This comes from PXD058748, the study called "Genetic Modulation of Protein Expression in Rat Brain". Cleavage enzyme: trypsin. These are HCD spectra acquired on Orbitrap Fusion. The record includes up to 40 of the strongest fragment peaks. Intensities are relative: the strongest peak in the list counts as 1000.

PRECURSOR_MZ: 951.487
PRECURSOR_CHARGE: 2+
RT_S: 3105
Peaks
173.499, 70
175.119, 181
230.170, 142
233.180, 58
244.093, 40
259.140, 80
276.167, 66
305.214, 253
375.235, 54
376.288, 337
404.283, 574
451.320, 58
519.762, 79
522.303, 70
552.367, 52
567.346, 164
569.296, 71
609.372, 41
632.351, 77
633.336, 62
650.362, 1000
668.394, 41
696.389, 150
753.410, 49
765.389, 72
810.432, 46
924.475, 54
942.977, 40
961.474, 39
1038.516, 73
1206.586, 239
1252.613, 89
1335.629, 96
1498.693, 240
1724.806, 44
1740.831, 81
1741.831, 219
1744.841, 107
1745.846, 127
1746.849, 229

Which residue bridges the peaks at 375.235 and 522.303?
Peak-to-peak difference 147.068; matches phenylalanine (F), residue mass 147.068.

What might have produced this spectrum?
- (tmtpro)-VYEGGNNVDQFVTR | secure, 99%

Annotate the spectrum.
  175.119 y1
  244.093 int DQ
  259.140 y2-NH3
  276.167 y2
  305.214 whole tag
  375.235 y3
  376.288 a1
  404.283 b1
  522.303 y4
  567.346 b2
  632.351 y5-H2O
  633.336 y5-NH3
  650.362 y5
  668.394 a3
  696.389 b3
  753.410 b4
  765.389 y6
  810.432 b5
  924.475 b6
  942.977 p-NH3 2+
  961.474 y8-NH3
  1038.516 b7
  1206.586 y11
  1252.613 b9
  1335.629 y12
  1498.693 y13